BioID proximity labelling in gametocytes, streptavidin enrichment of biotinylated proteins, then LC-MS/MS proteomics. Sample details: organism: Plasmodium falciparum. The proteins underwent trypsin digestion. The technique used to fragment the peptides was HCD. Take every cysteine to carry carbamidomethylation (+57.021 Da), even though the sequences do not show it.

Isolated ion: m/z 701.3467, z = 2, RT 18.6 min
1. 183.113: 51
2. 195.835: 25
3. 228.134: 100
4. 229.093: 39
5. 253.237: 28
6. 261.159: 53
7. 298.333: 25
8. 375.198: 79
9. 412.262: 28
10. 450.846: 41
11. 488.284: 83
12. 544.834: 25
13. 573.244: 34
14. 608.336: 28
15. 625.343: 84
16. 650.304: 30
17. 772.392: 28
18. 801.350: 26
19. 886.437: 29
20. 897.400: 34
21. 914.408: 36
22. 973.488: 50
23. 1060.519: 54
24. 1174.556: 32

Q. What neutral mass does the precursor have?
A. With 1.00728 as the proton mass, (m/z − 1.00728) × 2 = 1400.679 Da.

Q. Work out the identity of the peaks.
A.
228.134  b2
229.093  internal NN
261.159  y2
375.198  y3
488.284  y4
625.343  y5
897.400  b8-NH3
914.408  b8
973.488  y8
1060.519  y9
1174.556  y10

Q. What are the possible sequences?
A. LNNSSNFHINNK, 99%

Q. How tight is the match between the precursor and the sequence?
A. That is an error of -0.6 ppm, since the calculated m/z is 701.3471.

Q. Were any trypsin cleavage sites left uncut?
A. No missed sites.